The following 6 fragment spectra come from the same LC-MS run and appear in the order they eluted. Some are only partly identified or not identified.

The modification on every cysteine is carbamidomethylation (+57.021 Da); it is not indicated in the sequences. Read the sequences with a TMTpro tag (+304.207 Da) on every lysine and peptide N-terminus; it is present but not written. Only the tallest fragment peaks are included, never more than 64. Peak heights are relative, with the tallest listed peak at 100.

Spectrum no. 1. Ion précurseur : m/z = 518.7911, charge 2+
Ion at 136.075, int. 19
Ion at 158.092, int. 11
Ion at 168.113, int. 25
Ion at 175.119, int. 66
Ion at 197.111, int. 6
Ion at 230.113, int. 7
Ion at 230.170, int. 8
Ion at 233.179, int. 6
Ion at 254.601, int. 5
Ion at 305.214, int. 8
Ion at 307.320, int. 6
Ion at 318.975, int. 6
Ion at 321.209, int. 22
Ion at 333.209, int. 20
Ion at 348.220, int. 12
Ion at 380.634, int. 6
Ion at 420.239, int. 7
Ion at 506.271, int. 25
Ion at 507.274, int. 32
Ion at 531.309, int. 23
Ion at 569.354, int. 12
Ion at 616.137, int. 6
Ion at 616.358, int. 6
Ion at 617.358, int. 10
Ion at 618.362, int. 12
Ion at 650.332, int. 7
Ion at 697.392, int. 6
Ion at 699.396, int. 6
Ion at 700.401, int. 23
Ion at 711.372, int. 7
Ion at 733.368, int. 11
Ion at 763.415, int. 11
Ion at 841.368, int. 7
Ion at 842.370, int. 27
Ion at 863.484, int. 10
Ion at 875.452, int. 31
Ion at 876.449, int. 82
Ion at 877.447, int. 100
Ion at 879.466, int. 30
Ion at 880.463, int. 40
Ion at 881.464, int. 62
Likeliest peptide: not identified
Measured neutral mass: 1035.568 Da

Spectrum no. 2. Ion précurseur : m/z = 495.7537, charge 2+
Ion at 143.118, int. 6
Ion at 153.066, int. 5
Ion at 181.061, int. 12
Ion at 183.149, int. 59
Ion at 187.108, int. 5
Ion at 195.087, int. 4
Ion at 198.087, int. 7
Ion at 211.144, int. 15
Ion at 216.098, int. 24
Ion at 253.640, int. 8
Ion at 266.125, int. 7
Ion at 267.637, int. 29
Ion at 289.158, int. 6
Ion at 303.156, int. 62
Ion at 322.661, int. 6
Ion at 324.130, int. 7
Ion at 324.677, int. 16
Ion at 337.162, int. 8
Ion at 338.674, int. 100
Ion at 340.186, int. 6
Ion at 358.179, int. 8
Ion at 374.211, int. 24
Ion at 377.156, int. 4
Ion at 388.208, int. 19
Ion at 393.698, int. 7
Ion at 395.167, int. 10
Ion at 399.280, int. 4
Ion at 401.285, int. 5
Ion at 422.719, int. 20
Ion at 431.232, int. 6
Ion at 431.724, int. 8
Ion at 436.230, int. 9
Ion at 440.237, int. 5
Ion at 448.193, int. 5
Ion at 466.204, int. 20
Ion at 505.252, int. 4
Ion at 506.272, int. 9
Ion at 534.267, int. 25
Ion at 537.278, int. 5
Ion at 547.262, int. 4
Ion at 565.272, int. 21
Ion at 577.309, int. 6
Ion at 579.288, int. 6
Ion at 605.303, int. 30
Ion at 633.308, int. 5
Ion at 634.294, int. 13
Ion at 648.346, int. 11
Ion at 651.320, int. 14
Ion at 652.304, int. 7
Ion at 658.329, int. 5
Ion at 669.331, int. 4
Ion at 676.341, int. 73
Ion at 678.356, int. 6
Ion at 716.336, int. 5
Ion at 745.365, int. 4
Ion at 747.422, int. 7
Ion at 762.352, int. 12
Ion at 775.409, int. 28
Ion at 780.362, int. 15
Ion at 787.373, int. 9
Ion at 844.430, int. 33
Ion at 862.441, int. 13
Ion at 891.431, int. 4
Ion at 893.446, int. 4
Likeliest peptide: not identified
Measured neutral mass: 989.493 Da

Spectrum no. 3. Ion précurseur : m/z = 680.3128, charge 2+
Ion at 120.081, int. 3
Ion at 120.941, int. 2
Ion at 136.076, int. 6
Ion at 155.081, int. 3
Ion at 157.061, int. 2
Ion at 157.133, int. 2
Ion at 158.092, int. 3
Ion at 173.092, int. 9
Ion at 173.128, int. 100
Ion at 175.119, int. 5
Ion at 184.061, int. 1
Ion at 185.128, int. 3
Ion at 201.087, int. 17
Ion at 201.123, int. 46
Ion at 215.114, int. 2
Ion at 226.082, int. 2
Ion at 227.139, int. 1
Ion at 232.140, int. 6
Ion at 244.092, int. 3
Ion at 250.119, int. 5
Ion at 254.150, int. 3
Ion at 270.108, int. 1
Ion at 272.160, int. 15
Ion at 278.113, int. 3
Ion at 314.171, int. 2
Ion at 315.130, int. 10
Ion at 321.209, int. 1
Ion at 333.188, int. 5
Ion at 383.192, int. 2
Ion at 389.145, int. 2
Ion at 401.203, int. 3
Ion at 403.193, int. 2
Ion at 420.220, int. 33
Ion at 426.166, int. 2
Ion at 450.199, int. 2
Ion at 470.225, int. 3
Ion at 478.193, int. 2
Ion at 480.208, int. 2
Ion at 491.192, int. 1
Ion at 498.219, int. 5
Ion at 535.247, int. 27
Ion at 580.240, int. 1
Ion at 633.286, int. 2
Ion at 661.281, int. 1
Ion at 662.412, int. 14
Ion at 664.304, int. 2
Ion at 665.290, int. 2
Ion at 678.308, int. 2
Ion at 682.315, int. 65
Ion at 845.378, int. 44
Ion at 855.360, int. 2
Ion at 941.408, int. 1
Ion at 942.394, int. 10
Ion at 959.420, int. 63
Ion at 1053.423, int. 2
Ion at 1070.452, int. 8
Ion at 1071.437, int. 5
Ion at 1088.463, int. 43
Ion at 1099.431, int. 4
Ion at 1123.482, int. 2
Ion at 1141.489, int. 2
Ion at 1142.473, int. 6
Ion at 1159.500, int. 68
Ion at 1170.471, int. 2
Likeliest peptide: unassigned
Measured neutral mass: 1358.611 Da

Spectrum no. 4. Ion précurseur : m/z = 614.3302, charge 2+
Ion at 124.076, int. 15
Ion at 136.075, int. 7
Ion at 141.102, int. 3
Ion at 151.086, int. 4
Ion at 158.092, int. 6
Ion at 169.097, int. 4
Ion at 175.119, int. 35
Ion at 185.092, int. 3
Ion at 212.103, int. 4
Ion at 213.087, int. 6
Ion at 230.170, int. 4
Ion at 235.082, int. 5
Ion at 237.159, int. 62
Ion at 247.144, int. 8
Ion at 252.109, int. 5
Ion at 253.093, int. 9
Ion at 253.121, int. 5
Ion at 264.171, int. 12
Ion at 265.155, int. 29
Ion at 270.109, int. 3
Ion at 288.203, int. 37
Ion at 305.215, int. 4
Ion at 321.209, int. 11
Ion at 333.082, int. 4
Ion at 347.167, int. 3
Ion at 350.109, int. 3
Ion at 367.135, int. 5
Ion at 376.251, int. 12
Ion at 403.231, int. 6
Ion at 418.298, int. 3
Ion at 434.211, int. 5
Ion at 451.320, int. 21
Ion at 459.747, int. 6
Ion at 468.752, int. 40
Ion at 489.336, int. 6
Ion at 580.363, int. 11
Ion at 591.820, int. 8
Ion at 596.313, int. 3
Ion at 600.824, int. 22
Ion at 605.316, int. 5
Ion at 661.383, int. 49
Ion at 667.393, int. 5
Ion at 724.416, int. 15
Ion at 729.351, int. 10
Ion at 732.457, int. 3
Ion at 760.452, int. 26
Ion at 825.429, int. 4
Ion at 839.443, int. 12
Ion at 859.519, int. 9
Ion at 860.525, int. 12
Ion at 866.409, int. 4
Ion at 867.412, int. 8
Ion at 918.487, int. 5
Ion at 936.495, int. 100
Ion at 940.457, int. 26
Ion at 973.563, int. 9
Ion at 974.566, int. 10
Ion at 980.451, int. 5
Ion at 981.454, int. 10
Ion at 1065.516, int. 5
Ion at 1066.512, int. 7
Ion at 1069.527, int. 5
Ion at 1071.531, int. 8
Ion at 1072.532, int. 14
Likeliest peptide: LEYDDLR
Estimated confidence: 0.35
Measured neutral mass: 1226.646 Da
Fragment annotation:
Ion at 124.076, int. 15 unassigned
Ion at 136.075, int. 7 imm(Y)
Ion at 141.102, int. 3 unassigned
Ion at 151.086, int. 4 unassigned
Ion at 158.092, int. 6 y1-NH3
Ion at 169.097, int. 4 unassigned
Ion at 175.119, int. 35 y1
Ion at 185.092, int. 3 unassigned
Ion at 212.103, int. 4 unassigned
Ion at 213.087, int. 6 unassigned
Ion at 230.170, int. 4 unassigned
Ion at 235.082, int. 5 unassigned
Ion at 237.159, int. 62 unassigned
Ion at 247.144, int. 8 unassigned
Ion at 252.109, int. 5 unassigned
Ion at 253.093, int. 9 unassigned
Ion at 253.121, int. 5 unassigned
Ion at 264.171, int. 12 unassigned
Ion at 265.155, int. 29 unassigned
Ion at 270.109, int. 3 unassigned
Ion at 288.203, int. 37 y2
Ion at 305.215, int. 4 cleaved tag
Ion at 321.209, int. 11 unassigned
Ion at 333.082, int. 4 unassigned
Ion at 347.167, int. 3 unassigned
Ion at 350.109, int. 3 unassigned
Ion at 367.135, int. 5 unassigned
Ion at 376.251, int. 12 unassigned
Ion at 403.231, int. 6 y3
Ion at 418.298, int. 3 b1
Ion at 434.211, int. 5 unassigned
Ion at 451.320, int. 21 unassigned
Ion at 459.747, int. 6 unassigned
Ion at 468.752, int. 40 unassigned
Ion at 489.336, int. 6 unassigned
Ion at 580.363, int. 11 unassigned
Ion at 591.820, int. 8 unassigned
Ion at 596.313, int. 3 unassigned
Ion at 600.824, int. 22 unassigned
Ion at 605.316, int. 5 unassigned
Ion at 661.383, int. 49 unassigned
Ion at 667.393, int. 5 unassigned
Ion at 724.416, int. 15 unassigned
Ion at 729.351, int. 10 unassigned
Ion at 732.457, int. 3 unassigned
Ion at 760.452, int. 26 unassigned
Ion at 825.429, int. 4 b4
Ion at 839.443, int. 12 unassigned
Ion at 859.519, int. 9 unassigned
Ion at 860.525, int. 12 unassigned
Ion at 866.409, int. 4 unassigned
Ion at 867.412, int. 8 unassigned
Ion at 918.487, int. 5 unassigned
Ion at 936.495, int. 100 unassigned
Ion at 940.457, int. 26 b5
Ion at 973.563, int. 9 unassigned
Ion at 974.566, int. 10 unassigned
Ion at 980.451, int. 5 unassigned
Ion at 981.454, int. 10 unassigned
Ion at 1065.516, int. 5 unassigned
Ion at 1066.512, int. 7 unassigned
Ion at 1069.527, int. 5 unassigned
Ion at 1071.531, int. 8 unassigned
Ion at 1072.532, int. 14 unassigned

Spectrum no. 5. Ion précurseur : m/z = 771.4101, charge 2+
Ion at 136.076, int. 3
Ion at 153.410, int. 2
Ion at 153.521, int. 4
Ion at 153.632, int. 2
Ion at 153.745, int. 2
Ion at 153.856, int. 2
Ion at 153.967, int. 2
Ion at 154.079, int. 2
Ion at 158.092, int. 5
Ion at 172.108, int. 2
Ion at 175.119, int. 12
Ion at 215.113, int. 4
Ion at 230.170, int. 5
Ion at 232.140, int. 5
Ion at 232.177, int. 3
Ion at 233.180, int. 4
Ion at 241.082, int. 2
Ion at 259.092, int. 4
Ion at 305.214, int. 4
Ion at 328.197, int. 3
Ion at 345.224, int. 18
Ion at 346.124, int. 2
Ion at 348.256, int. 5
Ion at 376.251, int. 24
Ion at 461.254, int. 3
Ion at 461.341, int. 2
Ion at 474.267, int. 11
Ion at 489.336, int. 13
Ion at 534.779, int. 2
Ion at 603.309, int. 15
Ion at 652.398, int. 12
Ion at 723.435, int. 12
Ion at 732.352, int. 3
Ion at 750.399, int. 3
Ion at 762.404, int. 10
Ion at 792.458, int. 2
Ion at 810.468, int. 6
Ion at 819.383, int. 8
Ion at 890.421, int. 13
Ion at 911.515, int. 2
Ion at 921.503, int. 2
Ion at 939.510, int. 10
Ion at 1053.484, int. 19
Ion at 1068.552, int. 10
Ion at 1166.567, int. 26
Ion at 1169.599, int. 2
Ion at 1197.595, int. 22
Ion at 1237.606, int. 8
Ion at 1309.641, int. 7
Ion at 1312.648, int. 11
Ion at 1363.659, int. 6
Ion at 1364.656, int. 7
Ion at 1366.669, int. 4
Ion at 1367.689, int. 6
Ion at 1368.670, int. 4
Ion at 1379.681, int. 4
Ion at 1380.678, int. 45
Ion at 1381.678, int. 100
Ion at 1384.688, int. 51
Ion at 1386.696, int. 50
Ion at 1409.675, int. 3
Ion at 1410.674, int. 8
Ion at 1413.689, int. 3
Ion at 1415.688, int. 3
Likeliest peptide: no reliable match
Measured neutral mass: 1540.806 Da

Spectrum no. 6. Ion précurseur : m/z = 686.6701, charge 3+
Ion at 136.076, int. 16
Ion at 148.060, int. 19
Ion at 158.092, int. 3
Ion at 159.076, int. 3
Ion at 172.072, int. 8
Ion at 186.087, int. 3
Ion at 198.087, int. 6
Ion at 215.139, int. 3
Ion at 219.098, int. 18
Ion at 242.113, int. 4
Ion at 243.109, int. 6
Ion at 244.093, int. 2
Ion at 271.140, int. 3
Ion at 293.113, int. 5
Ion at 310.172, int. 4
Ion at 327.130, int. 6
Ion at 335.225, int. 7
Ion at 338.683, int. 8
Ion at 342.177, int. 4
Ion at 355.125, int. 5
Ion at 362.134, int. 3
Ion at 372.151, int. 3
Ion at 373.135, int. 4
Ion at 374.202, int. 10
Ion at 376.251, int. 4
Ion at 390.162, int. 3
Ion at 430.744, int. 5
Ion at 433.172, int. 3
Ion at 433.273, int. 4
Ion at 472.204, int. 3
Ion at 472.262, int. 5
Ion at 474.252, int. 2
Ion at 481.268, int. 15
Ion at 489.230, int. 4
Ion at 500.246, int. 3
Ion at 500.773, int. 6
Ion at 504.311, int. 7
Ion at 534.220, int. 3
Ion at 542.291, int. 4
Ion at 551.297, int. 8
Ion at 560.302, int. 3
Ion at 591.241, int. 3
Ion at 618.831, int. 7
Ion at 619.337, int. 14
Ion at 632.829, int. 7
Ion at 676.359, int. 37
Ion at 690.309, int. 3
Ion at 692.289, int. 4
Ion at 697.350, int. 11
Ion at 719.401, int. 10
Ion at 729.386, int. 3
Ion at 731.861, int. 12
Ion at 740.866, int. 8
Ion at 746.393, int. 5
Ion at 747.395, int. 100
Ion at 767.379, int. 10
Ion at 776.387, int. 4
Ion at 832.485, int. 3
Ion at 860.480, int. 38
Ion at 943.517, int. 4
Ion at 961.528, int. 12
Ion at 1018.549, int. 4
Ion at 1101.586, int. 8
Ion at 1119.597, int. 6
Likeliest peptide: not identified
Measured neutral mass: 2056.988 Da

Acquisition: Sample organism: Mus musculus. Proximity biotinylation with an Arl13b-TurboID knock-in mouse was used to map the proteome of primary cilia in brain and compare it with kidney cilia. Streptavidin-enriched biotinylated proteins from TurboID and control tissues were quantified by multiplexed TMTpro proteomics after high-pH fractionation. Conditions of this sample: extract: streptavidin-enriched biotinylated proteins; fraction: fraction 2. Protease used: trypsin. Fragmentation: HCD.